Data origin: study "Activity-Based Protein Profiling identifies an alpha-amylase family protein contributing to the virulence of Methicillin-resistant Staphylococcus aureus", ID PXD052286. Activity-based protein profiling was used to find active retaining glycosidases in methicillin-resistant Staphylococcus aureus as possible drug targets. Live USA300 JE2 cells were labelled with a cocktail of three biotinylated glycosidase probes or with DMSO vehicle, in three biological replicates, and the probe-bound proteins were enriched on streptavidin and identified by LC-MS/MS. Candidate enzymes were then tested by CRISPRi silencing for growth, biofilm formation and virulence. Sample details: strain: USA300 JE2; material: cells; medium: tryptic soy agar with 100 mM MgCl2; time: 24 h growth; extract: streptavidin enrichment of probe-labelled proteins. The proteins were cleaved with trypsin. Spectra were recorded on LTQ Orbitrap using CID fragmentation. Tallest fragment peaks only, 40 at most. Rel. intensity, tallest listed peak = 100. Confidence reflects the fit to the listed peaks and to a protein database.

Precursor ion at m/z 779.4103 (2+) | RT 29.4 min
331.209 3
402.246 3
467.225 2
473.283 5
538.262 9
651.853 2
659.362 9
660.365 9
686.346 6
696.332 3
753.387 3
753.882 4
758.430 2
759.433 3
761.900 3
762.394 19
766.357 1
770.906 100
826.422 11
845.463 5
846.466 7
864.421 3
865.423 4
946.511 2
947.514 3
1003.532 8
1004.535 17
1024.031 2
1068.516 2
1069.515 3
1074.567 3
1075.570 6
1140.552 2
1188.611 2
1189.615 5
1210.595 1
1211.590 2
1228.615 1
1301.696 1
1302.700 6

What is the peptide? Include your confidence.
QQLNAGTSVWAAGVR (firm)

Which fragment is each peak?
331.21 [y3]; 402.25 [y4]; 467.23 [b4-NH3]; 473.28 [y5]; 538.26 [b5-NH3]; 659.36 [y6]; 696.33 [b7-NH3]; 758.43 [y7]; 845.46 [y8]; 946.51 [y9]; 1003.53 [y10]; 1068.52 [b10-NH3]; 1074.57 [y11]; 1188.61 [y12]; 1210.60 [b12-NH3]; 1211.59 [b12-NH3 M+1]; 1301.70 [y13]